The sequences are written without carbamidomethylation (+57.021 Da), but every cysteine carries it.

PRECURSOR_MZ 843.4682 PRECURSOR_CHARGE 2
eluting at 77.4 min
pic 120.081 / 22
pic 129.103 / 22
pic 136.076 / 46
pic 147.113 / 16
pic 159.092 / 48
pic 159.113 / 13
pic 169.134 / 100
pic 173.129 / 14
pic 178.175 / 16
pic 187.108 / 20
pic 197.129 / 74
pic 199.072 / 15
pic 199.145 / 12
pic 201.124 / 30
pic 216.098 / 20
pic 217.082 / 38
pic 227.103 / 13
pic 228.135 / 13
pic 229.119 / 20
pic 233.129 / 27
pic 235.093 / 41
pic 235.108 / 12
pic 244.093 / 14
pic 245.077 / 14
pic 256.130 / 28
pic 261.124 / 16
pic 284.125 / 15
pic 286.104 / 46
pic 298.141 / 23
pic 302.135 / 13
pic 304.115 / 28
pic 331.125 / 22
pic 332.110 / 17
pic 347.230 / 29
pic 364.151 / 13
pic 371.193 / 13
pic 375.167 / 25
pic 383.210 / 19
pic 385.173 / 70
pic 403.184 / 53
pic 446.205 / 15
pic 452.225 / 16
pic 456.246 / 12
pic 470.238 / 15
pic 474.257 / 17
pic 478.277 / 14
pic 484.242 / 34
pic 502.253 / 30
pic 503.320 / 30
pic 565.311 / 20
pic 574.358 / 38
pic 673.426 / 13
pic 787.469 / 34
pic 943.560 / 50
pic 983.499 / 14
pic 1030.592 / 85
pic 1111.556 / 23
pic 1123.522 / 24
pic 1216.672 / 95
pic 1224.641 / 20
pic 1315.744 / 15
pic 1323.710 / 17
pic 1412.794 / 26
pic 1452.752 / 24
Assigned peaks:
- 147.113: y1 +K
- 347.230: y3 +SL
- 503.320: y5 +GV
- 574.358: y6 +A
- 673.426: y7 +V
- 787.469: y8 +N
- 943.560: y10 +GV
- 1030.592: y11 +S
- 1216.672: y12 +W
- 1315.744: y13 +V
- 1412.794: y14 +P
- 371.193: b4
- 129.103: y1-18
- 256.130: b3-18
- 228.135: internal VAG
- 383.210: internal PVW
- 470.238: internal PVWS
- 159.092: imm W
Peptide: SSVPVWSGVNVAGVSLK
Match confidence: confident
Modifications: none; Formula: C76H124N20O23; Share of listed intensity explained: 33%; Neutral mass: 1684.922 Da; Residues the ladder does not order: S1-V3, G8-V9, G13-V14, S15-L16

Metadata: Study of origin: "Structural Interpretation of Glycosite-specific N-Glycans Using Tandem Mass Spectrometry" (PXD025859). The sample: organism: Mus musculus; material: brain; treatment: sialidase. Proteolytic enzyme: trypsin. Fragmentation: HCD; instrument: Orbitrap Fusion Lumos.